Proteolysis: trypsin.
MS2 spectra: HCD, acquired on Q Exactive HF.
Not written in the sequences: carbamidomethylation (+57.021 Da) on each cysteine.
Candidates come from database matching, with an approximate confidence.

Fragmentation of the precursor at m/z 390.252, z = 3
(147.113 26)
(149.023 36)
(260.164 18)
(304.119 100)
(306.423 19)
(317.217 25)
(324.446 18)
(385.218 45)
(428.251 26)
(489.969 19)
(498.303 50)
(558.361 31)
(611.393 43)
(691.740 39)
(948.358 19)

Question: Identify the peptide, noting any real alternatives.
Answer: LRDILLQGLK (confidence 0.99)

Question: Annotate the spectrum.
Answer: b4 498.303, b3 385.218, b5 611.393, y5 558.361, y4-NH3 428.251, y1 147.113, y3 317.217

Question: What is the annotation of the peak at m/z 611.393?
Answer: The signal at m/z 611.393 corresponds to b5, namely the first 5 residues (LRDIL), charge 1+.

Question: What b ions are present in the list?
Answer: b3, b4 and b5.